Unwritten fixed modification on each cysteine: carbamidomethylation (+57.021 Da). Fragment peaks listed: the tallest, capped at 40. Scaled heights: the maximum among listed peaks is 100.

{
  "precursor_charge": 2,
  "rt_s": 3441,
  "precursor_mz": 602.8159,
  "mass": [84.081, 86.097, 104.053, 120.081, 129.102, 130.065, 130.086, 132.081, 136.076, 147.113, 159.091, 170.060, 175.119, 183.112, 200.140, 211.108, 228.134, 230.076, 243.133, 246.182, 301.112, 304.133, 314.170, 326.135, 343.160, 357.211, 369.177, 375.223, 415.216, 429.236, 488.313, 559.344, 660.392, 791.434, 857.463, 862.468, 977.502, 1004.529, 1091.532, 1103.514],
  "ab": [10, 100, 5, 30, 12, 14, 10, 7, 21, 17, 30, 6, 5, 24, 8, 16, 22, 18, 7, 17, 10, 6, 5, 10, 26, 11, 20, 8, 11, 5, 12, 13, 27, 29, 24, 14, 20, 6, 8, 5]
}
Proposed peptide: LNDAMTALEVK [confident]
Modified residues: none | Formula: C51H89N13O18S | Share of listed intensity explained: 70% | Bond coverage: 10 of 10 | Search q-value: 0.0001 | Observed mass: 1203.617 Da
Explained peaks: 84.08 [immonium K-NH3] | 86.10 [immonium L/I] | 104.05 [immonium M] | 129.10 [y1-H2O] | 130.09 [y1-NH3] | 147.11 [y1] | 200.14 [a2] | 211.11 [b2-NH3] | 228.13 [b2] | 230.08 [ND internal] | 243.13 [LE internal] | 246.18 [y2] | 301.11 [NDA internal] | 304.13 [AMT internal] | 314.17 [ALE internal] | 326.14 [b3-NH3] | 343.16 [b3] | 357.21 [y3-H2O] | 375.22 [y3] | 415.22 [TALE internal] | 488.31 [y4] | 559.34 [y5] | 660.39 [y6] | 791.43 [y7] | 862.47 [y8] | 977.50 [y9] | 1091.53 [y10]

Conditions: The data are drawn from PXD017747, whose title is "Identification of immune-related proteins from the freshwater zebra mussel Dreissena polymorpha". The sample was sourced from Dreissena polymorpha. Enzymatic digestion was performed using trypsin. The measurements were made on Q Exactive HF.